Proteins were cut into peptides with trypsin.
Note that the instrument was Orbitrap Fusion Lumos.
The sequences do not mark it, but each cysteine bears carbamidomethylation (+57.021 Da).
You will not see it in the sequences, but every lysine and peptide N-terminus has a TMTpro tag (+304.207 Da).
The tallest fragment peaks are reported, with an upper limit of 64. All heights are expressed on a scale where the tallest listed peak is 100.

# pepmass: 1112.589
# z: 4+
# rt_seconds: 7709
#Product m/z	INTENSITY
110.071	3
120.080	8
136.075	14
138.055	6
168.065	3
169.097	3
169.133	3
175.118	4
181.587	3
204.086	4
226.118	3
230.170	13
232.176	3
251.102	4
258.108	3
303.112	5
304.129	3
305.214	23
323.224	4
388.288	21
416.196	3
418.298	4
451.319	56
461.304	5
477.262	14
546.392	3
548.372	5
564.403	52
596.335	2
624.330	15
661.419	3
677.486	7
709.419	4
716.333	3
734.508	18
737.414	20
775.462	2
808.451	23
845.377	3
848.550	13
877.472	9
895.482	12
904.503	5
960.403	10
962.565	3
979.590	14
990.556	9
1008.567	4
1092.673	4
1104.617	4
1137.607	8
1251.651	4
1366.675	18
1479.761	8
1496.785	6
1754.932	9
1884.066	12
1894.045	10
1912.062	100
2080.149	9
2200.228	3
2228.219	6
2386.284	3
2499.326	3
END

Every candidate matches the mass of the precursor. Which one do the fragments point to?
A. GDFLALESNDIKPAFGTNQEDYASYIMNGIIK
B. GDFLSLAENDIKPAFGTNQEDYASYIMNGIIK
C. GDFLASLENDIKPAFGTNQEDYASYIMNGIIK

Candidate C, GDFLASLENDIKPAFGTNQEDYASYIMNGIIK.

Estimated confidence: 0.99
Explained peaks: 120.08 imm F; 136.08 imm Y; 169.10 int(PA); 251.10 int(SY); 258.11 int(QE); 303.11 int(MNG); 305.21 whole tag; 416.20 int(IMNG); 451.32 y1; 477.26 b2; 546.39 y2-18; 564.40 y2; 596.34 a3; 624.33 b3; 661.42 int(DIK); 677.49 y3; 709.42 a4; 734.51 y4; 737.41 b4; 775.46 int(NDIK); 808.45 b5; 848.55 y5; 877.47 b6-18; 895.48 b6; 962.57 y6-17; 979.59 y6; 990.56 b7-18; 1008.57 b7; 1092.67 y7; 1137.61 b8; 1251.65 b9; 1366.68 b10; 1479.76 b11; 1884.07 a12; 1894.05 b12-18; 1912.06 b12; 2080.15 b14; 2499.33 b18